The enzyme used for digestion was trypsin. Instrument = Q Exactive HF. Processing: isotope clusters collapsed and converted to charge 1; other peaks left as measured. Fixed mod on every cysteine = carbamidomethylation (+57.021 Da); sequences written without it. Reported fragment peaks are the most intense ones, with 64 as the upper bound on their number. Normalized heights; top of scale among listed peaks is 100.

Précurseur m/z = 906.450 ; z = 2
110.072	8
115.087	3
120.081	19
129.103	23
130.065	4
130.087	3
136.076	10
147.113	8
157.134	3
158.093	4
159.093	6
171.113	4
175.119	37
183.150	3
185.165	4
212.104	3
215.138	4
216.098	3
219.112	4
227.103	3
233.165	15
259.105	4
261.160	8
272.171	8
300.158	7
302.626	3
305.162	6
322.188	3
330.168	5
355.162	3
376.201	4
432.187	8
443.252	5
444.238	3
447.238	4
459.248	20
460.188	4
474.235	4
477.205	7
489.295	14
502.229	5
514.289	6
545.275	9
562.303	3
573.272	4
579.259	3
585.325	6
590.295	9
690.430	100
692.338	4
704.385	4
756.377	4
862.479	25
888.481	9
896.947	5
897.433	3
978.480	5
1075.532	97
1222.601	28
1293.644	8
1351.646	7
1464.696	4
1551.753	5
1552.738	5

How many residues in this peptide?
Residue count: 15.

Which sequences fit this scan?
IFSGNAFPTSWDWKR, 99%

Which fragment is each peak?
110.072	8 ?
115.087	3 ?
120.081	19 Imm-F
129.103	23 ?
130.065	4 ?
130.087	3 ?
136.076	10 ?
147.113	8 ?
157.134	3 ?
158.093	4 y1-NH3
159.093	6 Imm-W
171.113	4 ?
175.119	37 y1
183.150	3 ?
185.165	4 ?
212.104	3 ?
215.138	4 ?
216.098	3 ?
219.112	4 int(AF)
227.103	3 ?
233.165	15 a2
259.105	4 int(SGN)
261.160	8 b2
272.171	8 ?
300.158	7 ?
302.626	3 ?
305.162	6 ?
322.188	3 ?
330.168	5 ?
355.162	3 ?
376.201	4 ?
432.187	8 ?
443.252	5 ?
444.238	3 ?
447.238	4 ?
459.248	20 ?
460.188	4 ?
474.235	4 ?
477.205	7 ?
489.295	14 y3
502.229	5 b5-NH3
514.289	6 ?
545.275	9 ?
562.303	3 a6
573.272	4 b6-NH3
579.259	3 ?
585.325	6 ?
590.295	9 b6
690.430	100 ?
692.338	4 ?
704.385	4 ?
756.377	4 ?
862.479	25 ?
888.481	9 ?
896.947	5 ?
897.433	3 ?
978.480	5 y7
1075.532	97 y8
1222.601	28 y9
1293.644	8 y10
1351.646	7 ?
1464.696	4 y12
1551.753	5 ?
1552.738	5 ?